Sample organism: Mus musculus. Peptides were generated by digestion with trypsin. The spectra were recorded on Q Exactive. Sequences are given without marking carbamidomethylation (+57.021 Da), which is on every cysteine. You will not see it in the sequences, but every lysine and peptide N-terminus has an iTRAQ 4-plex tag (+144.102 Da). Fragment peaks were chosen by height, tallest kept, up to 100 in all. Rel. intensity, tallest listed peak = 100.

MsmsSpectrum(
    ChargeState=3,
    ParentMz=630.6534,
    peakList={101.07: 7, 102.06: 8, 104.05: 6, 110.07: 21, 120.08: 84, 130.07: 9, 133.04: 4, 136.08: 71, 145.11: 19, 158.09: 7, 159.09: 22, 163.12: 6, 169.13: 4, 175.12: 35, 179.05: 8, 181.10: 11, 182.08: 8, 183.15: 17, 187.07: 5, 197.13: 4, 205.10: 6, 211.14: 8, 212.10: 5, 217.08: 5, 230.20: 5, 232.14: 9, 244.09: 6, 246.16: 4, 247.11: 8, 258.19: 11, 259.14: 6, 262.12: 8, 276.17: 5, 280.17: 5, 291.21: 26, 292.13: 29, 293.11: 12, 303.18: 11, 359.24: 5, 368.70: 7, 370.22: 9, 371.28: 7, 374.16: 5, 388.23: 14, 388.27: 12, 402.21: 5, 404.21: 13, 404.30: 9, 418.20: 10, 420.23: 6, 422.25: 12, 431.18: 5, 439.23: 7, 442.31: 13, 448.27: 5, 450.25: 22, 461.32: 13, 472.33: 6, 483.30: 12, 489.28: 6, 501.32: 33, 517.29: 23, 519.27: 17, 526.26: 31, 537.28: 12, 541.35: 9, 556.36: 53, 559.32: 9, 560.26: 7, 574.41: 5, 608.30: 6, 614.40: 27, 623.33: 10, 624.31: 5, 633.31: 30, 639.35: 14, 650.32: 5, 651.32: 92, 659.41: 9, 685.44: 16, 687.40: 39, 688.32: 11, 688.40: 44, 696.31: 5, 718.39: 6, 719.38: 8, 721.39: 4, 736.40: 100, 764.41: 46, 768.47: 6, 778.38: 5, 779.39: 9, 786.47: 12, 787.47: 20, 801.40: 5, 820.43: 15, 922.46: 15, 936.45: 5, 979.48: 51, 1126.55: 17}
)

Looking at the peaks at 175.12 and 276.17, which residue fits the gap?
That is a gap of 101.05, so it matches threonine (T) (residue mass 101.05).

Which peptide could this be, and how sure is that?
SAFSNLFGGEPLSYTR (0.99)

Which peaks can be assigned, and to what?
y1 at 175.12 | y2 at 276.17 | y3 at 439.23 | y4 at 526.26 | y5 at 639.35 | y6 at 736.40 | y6^2 at 368.70 | y8 at 922.46 | y9 at 979.48 | y10 at 1126.55 | b1 at 232.14 | b2 at 303.18 | b3 at 450.25 | b4 at 537.28 | b5 at 651.32 | b6 at 764.41 | y1-NH3 at 158.09 | y2-NH3 at 259.14 | y6-H2O at 718.39 | y6-NH3 at 719.38 | b4-H2O at 519.27 | b5-H2O at 633.31 | a3 at 422.25 | a5 at 623.33 | internal PL-CO at 183.15 | internal GE at 187.07 | internal FG at 205.10 | internal PL at 211.14 | internal GGE at 244.09 | internal FGG at 262.12 | Imm-E at 102.06 | Imm-F at 120.08 | Imm-Y at 136.08 | whole tag at 145.11

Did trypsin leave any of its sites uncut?
None were missed.

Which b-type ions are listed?
b1, b2, b3, b4, b5 and b6.

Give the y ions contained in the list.
y1, y2, y3, y4, y5, y6, y8, y9 and y10.